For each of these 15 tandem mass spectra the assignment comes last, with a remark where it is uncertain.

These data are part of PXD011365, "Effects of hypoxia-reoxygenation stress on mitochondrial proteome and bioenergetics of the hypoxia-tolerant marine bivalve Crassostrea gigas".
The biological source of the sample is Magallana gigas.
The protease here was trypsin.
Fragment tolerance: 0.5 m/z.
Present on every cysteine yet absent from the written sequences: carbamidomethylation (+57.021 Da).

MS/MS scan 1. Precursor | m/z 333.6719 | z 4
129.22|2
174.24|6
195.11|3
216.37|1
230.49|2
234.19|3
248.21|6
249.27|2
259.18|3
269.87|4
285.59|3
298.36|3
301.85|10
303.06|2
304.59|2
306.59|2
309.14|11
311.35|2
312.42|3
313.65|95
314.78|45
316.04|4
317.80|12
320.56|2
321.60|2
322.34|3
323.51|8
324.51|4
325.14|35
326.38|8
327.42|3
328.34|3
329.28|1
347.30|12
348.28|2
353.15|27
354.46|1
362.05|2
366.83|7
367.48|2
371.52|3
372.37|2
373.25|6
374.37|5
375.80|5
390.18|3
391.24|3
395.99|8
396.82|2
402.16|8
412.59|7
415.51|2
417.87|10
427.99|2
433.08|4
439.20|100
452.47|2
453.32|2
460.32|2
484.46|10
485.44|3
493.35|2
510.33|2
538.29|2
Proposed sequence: VQSPESSDLLEK, 0.50; alternatively QM[+15.9949]DSLKEHLSK, 0.15; alternatively another sequence or form, 0.35
Another sequence also explains some of the peaks.
Measured neutral mass: 1330.658 Da
Assignments (best match): y(5)(2+) (309.14), y(6)(2+) (353.15), y(4)-H2O (484.46), y(4)-H2O 13C (485.44)

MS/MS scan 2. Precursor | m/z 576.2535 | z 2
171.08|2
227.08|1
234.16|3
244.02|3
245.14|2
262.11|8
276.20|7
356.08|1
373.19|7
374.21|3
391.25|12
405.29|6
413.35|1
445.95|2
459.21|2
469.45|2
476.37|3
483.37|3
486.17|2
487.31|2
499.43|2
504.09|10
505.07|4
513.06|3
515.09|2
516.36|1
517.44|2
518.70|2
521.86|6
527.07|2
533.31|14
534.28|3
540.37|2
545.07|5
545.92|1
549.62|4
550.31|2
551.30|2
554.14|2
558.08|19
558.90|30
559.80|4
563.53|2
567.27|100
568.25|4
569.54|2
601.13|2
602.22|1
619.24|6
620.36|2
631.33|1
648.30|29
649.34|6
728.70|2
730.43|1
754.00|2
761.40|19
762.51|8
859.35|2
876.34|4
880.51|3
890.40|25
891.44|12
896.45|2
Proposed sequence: CTELDQETR, 0.99
Elemental formula: C44H74N14O20S; Mass error: -0.0 ppm; Explained intensity: 67%; Measured neutral mass: 1150.492 Da; Residues the ladder does not order: C1-T2, T8-R9
Assignments: a(2) (234.16), b(2)-H2O (244.02), b(2) (262.11), y(2) (276.20), b(3)-H2O (373.19), b(3) (391.25), y(3) (405.29), b(4) (504.09), b(4) 13C (505.07), y(4) (533.31), y(4) 13C (534.28), precursor-H2O(2+) (567.27), b(5) (619.24), b(5) 13C (620.36), y(5) (648.30), y(5) 13C (649.34), y(6) (761.40), y(6) 13C (762.51), b(7) (876.34), y(7) (890.40), y(7) 13C (891.44)

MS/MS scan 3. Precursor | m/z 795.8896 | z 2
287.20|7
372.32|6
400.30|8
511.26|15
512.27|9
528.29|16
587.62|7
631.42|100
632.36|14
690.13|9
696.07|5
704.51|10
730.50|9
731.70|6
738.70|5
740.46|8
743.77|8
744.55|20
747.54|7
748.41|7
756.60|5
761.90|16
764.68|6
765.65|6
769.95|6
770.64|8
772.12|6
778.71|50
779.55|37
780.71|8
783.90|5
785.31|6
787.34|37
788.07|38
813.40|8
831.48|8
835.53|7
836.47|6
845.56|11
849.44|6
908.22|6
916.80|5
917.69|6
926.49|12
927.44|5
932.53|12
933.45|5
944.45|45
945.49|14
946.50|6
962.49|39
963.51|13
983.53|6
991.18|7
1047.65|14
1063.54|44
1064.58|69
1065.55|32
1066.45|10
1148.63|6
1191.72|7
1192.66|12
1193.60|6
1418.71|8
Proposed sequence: DGNIQPMGGTGFLQR, 0.99
Elemental formula: C67H107N21O22S; Mass error: +1.6 ppm; Explained intensity: 25%; Measured neutral mass: 1589.765 Da; Residues the ladder does not order: D1-G2, P6-M7, G9-R15
Assignments: b(3) (287.20), a(4) (372.32), b(4) (400.30), b(5)-NH3 (511.26), b(5) (528.29), y(6)-NH3 (704.51), b(7) (756.60), y(7) (778.71), a(8) (785.31), precursor-H2O(2+) (787.34), b(8) (813.40), y(8) (835.53), y(10) (1063.54), y(11) (1191.72), y(13) (1418.71)

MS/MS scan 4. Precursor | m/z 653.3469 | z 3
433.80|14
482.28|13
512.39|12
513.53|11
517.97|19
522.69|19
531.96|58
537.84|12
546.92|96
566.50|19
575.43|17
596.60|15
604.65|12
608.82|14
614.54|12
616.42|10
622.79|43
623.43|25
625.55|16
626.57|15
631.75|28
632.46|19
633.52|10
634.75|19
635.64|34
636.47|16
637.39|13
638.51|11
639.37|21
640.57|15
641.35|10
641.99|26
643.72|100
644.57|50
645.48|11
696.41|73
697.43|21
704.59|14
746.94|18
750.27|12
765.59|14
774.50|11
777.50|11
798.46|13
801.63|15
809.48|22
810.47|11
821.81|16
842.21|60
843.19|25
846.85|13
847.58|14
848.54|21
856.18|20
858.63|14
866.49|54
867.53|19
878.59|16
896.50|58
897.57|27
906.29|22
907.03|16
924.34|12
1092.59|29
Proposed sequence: EAHIVSTQPVSIGDYLTK, 0.99
Elemental formula: C87H140N22O29; Mass error: +1.6 ppm; Explained intensity: 37%; Measured neutral mass: 1957.019 Da; Residues the ladder does not order: E1-Q8, D14-L16, T17-K18
Assignments: b(8)(2+) (433.80), b(9)(2+) (482.28), b(10)(2+) (531.96), y(10)(2+) (546.92), b(11)(2+) (575.43), y(5) (639.37), y(6) (696.41), y(6) 13C (697.43), y(7) (809.48), y(7) 13C (810.47), b(16)(2+) (856.18), b(8) (866.49), b(8) 13C (867.53), y(8) (896.50), y(8) 13C (897.57), y(10) (1092.59)

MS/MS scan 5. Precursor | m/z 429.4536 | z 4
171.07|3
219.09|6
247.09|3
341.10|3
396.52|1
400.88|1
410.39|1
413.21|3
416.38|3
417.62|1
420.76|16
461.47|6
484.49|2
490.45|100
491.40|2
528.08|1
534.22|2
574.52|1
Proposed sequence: DMSSEMLKPMKDFR, 0.90
Elemental formula: C72H119N19O23S3; Mass error: -2.1 ppm; Explained intensity: 78%; Protein's organism: Magallana gigas; Measured neutral mass: 1713.785 Da; Residues the ladder does not order: S3-R14
Assignments: b(2) (247.09), b(4) or b(11)-H2O(3+) (420.76), y(12)(3+) (490.45), y(13)(3+) (534.22)

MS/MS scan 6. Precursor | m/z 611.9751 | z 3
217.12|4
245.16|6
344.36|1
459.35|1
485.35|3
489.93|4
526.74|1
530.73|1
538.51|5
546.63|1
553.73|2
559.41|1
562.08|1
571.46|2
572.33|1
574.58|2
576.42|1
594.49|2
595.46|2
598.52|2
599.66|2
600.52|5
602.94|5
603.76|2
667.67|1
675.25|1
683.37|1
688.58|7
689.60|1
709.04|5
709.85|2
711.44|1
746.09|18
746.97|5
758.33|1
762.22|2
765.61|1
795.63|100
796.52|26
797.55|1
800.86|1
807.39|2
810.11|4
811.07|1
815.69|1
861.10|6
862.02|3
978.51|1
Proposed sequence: LMVDYAYPVTSFDGKK, 0.90
Elemental formula: C85H128N18O25S; Mass error: +0.9 ppm; Explained intensity: 58%; Measured neutral mass: 1832.903 Da; Residues the ladder does not order: Y5-A6, P8-K16
Assignments: a(2) (217.12), b(2) (245.16), y(9)(2+) (489.93), y(10)(2+) (571.46), y(12)(2+) (688.58), y(13)(2+) (746.09), y(14)(2+) (795.63), y(15)(2+) (861.10)

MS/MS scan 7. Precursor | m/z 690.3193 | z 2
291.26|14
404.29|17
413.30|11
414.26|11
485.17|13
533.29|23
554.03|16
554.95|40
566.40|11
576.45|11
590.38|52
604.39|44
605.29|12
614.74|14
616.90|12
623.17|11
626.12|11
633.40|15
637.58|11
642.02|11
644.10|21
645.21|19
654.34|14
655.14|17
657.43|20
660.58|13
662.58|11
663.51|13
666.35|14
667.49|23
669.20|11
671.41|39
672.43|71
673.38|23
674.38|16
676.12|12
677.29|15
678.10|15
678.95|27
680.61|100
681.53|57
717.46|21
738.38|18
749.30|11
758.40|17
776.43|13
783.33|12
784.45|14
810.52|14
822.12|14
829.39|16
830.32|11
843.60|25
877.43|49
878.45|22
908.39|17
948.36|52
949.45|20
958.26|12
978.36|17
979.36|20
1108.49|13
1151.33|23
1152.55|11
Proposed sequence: EAACACIAELGSK, 0.99
Elemental formula: C55H94N16O21S2; Mass error: +1.4 ppm; Explained intensity: 32%; Measured neutral mass: 1378.624 Da; Residues the ladder does not order: E1-A2, G11-K13
Assignments: y(3) (291.26), y(4) (404.29), b(5)-H2O (485.17), y(5) (533.29), y(10)(2+) (554.95), y(11)(2+) (590.38), y(6) (604.39), y(6) 13C (605.29), y(7) (717.46), b(7) (776.43), b(8)-H2O (829.39), b(8)-H2O 13C (830.32), y(8) (877.43), y(8) 13C (878.45), y(9) (948.36), y(9) 13C (949.45), y(10) (1108.49)

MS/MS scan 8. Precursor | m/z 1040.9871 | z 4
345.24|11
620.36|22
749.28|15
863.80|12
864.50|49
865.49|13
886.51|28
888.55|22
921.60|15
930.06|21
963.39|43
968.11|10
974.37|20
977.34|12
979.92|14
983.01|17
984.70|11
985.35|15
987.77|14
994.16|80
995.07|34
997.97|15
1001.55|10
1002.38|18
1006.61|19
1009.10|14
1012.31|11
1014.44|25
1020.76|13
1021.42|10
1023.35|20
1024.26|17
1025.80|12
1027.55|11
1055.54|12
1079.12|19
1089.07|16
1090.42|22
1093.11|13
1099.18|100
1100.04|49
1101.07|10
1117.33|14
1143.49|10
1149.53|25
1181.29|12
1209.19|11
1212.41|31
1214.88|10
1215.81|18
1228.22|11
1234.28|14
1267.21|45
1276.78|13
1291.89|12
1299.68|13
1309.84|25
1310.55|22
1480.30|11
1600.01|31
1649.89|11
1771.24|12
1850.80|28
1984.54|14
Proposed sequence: FKTPENPAGLGGEVSSTVSQPIPEESEDEGEVDETGVESK, 0.90
Elemental formula: C175H274N44O73; Mass error: +2.7 ppm; Explained intensity: 44%; Measured neutral mass: 4159.919 Da; Residues the ladder does not order: F1-L10, G11-V18, P21-I22, P23-E24, S26-E29, G30-E31, T35-K40
Assignments: y(3)-H2O (345.24), y(6) (620.36), y(7) (749.28), y(8) (864.50), y(8) 13C (865.49), b(18)(2+) (886.51), b(19)(2+) (930.06), y(9) (963.39), y(18)(2+) (983.01), b(20)(2+) (994.16), a(10) (1027.55), b(10) (1055.54), y(20)-H2O(2+) (1079.12), b(22)(2+) (1099.18), y(11) (1149.53), b(24)(2+) (1212.41), b(25)(2+) (1276.78), b(31)(2+) (1600.01), y(17)-NH3 or b(36)(2+) (1850.80)

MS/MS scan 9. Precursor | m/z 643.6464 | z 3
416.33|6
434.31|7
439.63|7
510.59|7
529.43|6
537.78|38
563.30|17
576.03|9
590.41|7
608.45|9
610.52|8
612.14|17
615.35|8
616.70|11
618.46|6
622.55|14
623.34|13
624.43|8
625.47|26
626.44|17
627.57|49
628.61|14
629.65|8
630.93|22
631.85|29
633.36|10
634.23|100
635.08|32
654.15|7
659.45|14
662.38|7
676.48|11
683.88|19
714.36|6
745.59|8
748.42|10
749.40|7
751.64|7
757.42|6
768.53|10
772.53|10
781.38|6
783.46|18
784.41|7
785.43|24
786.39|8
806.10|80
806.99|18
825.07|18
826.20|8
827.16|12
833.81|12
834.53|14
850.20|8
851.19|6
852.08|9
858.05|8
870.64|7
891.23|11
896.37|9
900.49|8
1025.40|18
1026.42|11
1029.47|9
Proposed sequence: YVSDFPETVSQIEATSR, 0.90
Elemental formula: C84H129N21O31; Mass error: +0.5 ppm; Explained intensity: 16%; Protein's organism: Magallana gigas; Measured neutral mass: 1927.917 Da; Residues the ladder does not order: Y1-V2, S3-F5, P6-Q11, A14-R17
Assignments: y(4) (434.31), y(5) (563.30), b(5) (612.14), b(11)(2+) (627.57), y(12)(2+) (659.45), y(6) (676.48), b(12)(2+) (683.88), b(13)(2+) (748.42), y(15)(2+) (833.81)

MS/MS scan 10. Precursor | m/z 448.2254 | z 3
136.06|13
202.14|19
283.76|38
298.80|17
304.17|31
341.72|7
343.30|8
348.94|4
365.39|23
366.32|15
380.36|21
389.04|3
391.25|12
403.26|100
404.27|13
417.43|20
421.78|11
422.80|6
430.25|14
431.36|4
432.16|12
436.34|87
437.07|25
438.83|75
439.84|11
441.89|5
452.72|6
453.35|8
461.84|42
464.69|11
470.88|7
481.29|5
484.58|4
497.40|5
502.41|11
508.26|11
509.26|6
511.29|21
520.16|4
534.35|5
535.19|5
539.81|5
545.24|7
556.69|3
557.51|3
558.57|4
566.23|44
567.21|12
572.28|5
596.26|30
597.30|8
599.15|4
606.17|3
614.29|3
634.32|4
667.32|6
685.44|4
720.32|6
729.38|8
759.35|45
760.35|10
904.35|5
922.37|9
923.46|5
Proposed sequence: EKQLDYYVER, 0.99
Elemental formula: C60H91N15O20; Mass error: -1.6 ppm; Explained intensity: 52%; Measured neutral mass: 1341.654 Da; Residues the ladder does not order: E1-D5, E9-R10
Assignments: imm. Y (136.06), y(3)(2+) (202.14), y(4)(2+) (283.76), b(5)-H2O(2+) (298.80), y(2) (304.17), y(5)(2+) (365.39), b(6)-H2O(2+) (380.36), y(3) (403.26), y(3) 13C (404.27), b(7)-H2O(2+) (461.84), b(4)-H2O (481.29), b(8)-H2O(2+) (511.29), y(4) (566.23), y(4) 13C (567.21), b(5)-H2O (596.26), b(5) (614.29), y(5) (729.38), b(6)-H2O (759.35), b(6)-H2O 13C (760.35), b(7)-H2O (922.37)

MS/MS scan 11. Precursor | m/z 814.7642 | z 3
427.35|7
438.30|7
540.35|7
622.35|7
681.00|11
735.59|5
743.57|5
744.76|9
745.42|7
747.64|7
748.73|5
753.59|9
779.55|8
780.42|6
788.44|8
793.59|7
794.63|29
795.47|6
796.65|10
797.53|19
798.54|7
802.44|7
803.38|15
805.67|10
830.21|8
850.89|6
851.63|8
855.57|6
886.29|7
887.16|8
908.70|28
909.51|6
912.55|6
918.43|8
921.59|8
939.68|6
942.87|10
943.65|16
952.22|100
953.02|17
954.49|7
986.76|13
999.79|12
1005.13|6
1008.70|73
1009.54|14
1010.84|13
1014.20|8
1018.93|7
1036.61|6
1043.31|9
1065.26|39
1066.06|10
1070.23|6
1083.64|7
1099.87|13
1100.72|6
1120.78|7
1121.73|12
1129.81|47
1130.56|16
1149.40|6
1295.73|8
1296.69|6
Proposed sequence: AIEILSDIVQNSKLDEQEIER, 0.99
Elemental formula: C104H176N28O39; Mass error: +2.4 ppm; Explained intensity: 50%; Measured neutral mass: 2441.271 Da; Residues the ladder does not order: A1-I2, N11-L14, E16-I19, E20-R21
Assignments: b(4) (427.35), b(5) (540.35), y(11)(2+) (681.00), y(12)(2+) (744.76), y(19)(3+) (753.59), y(13)(2+) (794.63), y(6) (803.38), y(14)(2+) (850.89), b(8) (855.57), y(15)(2+) (908.70), y(7) (918.43), y(16)(2+) (952.22), b(9) (954.49), y(17)(2+) (1008.70), y(18)(2+) (1065.26), b(19)(2+) (1070.23), y(19)(2+) (1129.81)

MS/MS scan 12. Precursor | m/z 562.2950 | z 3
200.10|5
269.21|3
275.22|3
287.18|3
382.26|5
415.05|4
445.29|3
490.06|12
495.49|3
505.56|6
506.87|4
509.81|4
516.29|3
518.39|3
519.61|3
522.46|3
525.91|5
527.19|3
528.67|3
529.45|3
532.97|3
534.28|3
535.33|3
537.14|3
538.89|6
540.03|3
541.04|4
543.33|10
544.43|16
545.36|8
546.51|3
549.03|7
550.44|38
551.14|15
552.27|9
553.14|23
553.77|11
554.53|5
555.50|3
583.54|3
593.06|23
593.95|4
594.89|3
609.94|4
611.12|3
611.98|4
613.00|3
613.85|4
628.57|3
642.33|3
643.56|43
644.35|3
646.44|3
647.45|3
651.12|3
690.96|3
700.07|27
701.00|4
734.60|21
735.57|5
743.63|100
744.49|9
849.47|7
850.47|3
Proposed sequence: AQSITGDRPANQTGIR, 0.90
Elemental formula: C68H117N25O25; Mass error: -1.2 ppm; Explained intensity: 43%; Measured neutral mass: 1683.863 Da; Residues the ladder does not order: A1-Q2, G6-R16
Assignments: b(2) (200.10), b(3) (287.18), y(14)-H2O(3+) or b(10)-H2O(2+) (490.06), y(11)(2+) (593.06), y(12)(2+) (643.56), y(13)(2+) (700.07), y(14)-H2O(2+) (734.60), y(14)(2+) (743.63)

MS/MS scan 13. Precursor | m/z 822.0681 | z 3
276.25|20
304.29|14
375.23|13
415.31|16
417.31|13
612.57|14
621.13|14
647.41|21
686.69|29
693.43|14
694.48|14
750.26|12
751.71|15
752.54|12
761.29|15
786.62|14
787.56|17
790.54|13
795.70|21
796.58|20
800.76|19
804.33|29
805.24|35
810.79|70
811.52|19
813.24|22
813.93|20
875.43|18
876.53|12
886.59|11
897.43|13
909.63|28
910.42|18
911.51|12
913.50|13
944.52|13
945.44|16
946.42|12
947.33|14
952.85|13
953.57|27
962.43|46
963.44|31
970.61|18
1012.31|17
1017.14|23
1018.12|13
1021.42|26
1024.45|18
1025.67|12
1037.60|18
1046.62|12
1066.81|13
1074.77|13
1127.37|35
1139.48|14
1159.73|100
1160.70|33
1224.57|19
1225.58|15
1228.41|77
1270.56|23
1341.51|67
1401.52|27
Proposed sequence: FPAVPNVTSPVDFMSNNSWGGIK, 0.90
Elemental formula: C112H166N28O33S; Mass error: -2.8 ppm; Explained intensity: 33%; Measured neutral mass: 2463.182 Da; Residues the ladder does not order: F1-V4, P5-S9, P10-D12, W19-G20, G21-I22
Assignments: b(4) (415.31), y(11)(2+) (621.13), y(6) (647.41), b(13)(2+) (686.69), y(7) (761.29), b(15)-H2O(2+) (786.62), b(15)(2+) (795.70), y(8) (875.43), y(8) 13C (876.53), b(17)(2+) (909.63), b(9) (913.50), y(9)-NH3 (945.44), y(9)-NH3 13C (946.42), b(18)(2+) (952.85), y(9) (962.43), y(9) 13C (963.44), b(20)(2+) (1074.77), b(22)(2+) (1159.73), b(12) (1224.57), b(12) 13C (1225.58)

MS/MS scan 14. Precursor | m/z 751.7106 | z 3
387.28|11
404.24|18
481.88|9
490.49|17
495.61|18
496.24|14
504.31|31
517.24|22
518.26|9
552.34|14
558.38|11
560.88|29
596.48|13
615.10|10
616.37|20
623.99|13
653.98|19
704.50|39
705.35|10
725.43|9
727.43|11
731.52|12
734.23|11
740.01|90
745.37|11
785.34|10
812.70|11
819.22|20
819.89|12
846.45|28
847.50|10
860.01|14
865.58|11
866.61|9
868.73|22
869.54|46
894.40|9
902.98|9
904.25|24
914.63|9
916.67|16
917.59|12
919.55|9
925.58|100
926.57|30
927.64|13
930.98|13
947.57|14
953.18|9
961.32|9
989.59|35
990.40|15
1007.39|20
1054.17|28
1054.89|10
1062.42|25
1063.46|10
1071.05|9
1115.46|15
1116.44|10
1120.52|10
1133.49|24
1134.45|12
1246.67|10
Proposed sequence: FGHYFQNIIADTTEVLQEK, 0.99
Elemental formula: C103H153N25O32; Mass error: -0.6 ppm; Explained intensity: 49%; Measured neutral mass: 2252.110 Da; Residues the ladder does not order: F1-N7
Assignments: y(3) (404.24), b(8)(2+) (504.31), y(4) (517.24), y(4) 13C (518.26), b(9)(2+) (560.88), b(10)(2+) (596.48), y(5) (616.37), y(11)(2+) (623.99), b(11)(2+) (653.98), b(12)(2+) (704.50), y(6) (745.37), y(7) (846.45), y(7) 13C (847.50), b(15)-H2O(2+) (860.01), b(7) (894.40), b(16)(2+) (925.58), y(8) or y(16)-H2O(2+) (947.57), b(17)(2+) (989.59), b(8) (1007.39), b(18)(2+) (1054.17), y(9) (1062.42), y(9) 13C (1063.46), b(9) (1120.52), y(10) (1133.49), y(10) 13C (1134.45), y(11) (1246.67)

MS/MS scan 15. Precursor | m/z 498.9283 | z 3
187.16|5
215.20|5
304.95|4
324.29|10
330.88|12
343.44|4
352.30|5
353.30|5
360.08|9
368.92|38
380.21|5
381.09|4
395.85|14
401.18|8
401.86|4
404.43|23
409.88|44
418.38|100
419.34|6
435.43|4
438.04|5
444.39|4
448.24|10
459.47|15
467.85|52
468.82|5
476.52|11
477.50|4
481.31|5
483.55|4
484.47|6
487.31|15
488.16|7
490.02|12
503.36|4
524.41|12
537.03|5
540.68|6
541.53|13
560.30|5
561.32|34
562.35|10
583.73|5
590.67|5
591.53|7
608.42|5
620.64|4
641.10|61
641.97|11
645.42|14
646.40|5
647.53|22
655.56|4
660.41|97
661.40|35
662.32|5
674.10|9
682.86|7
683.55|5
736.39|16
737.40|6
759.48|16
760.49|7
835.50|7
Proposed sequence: DHQLNQVVIWDK, 0.99
Elemental formula: C67H103N19O20; Mass error: +0.3 ppm; Explained intensity: 51%; Measured neutral mass: 1493.763 Da; Residues the ladder does not order: D1-N5, W10-K12
Assignments: y(5)(2+) (330.88), b(6)(2+) (368.92), y(6)(2+) (380.21), b(7)(2+) (418.38), y(7)(2+) (444.39), y(3) (448.24), b(8)(2+) (467.85), b(9)(2+) (524.41), y(4) (561.32), y(4) 13C (562.35), y(5) (660.41), y(5) 13C (661.40), b(6) (736.39), b(6) 13C (737.40), y(6) (759.48), y(6) 13C (760.49), b(7) (835.50)